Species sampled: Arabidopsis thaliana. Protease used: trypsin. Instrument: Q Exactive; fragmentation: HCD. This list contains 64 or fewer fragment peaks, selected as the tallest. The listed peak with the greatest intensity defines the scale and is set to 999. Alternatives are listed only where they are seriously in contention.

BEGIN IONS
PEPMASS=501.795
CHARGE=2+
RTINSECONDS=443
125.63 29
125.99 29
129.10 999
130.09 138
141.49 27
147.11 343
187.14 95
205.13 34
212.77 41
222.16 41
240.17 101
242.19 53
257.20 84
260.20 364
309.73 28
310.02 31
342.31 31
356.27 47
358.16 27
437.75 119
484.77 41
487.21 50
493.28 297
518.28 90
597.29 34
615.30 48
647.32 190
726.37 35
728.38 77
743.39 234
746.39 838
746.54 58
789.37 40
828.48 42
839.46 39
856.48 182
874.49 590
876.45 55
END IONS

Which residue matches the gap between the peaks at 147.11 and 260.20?
Observed 113.09, residue mass 113.08, matched to leucine or isoleucine (L/I).

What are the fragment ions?
| m/z | ion |
|---|---|
| 129.10 | y1-H2O |
| 130.09 | y1-NH3 |
| 147.11 | y1 |
| 240.17 | b2-NH3 |
| 242.19 | y2-H2O |
| 257.20 | b2 |
| 260.20 | y2 |
| 356.27 | b3 |
| 358.16 | int. VEE |
| 437.75 | y7^2 |
| 487.21 | int. VEEE |
| 493.28 | p-NH3^2 |
| 518.28 | y4 |
| 647.32 | y5 |
| 726.37 | b6-NH3 |
| 728.38 | y6-H2O |
| 743.39 | b6 |
| 746.39 | y6 |
| 828.48 | a7 |
| 839.46 | b7-NH3 |
| 856.48 | b7 |
| 874.49 | y7 |

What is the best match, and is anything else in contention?
KKVEEELK 99%

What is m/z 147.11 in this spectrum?
Peak at m/z 147.11, assigned y1: the last residue (K), charge 1+.

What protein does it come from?
AT4g32260/F10M6_100 (PDE334, Q42139), residues 177 to 184; it is shared, with other genes numbering 1.